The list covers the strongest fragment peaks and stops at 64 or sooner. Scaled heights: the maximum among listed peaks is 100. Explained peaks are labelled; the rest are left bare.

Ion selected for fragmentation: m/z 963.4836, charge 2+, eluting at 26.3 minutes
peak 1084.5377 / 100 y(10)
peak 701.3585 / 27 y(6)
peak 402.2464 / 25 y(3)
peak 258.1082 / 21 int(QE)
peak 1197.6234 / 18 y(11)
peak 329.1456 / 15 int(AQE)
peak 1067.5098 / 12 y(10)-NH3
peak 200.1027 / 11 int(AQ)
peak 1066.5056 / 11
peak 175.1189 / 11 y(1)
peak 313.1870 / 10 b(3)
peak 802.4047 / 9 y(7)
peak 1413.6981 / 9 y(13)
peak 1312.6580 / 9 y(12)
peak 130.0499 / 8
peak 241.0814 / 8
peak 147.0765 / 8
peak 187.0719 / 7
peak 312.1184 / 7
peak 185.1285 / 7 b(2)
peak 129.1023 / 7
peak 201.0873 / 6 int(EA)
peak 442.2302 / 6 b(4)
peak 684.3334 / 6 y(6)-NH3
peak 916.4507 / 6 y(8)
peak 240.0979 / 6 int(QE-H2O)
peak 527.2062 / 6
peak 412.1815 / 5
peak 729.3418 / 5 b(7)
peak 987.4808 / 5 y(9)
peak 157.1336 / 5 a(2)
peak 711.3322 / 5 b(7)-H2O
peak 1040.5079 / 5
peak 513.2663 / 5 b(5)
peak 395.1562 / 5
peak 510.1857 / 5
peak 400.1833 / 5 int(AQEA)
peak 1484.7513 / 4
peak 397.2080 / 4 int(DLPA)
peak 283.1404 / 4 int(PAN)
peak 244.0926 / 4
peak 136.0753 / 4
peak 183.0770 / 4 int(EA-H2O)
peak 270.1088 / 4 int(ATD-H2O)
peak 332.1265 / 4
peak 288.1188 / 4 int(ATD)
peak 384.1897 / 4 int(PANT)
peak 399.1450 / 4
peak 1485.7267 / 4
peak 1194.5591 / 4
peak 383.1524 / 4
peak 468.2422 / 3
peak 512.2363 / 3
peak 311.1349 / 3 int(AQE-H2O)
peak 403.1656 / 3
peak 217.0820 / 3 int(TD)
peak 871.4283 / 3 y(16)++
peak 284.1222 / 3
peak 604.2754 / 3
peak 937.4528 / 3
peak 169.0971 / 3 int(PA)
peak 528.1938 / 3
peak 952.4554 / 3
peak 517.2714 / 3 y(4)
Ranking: {"LAQEATDLPANTPSDVQR": 0.99}
Modified residues: none | Chemical formula: C80H132N24O31 | Precursor mass error: +1.9 ppm | Share of listed intensity explained: 74% | Bonds covered: 14 of 17 | Source protein: Phosphoglycerate mutase-like protein (AA0117_g7219, A0A177DWC6) | Measured neutral mass: 1924.953 Da | Order not shown by the fragments: L1-A2, P13-S14, V16-Q17

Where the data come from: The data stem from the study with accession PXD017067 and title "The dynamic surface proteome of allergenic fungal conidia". The sample: organism: Alternaria alternata; material: resting conidia. The proteins had been digested by trypsin. Instrument used: Q Exactive.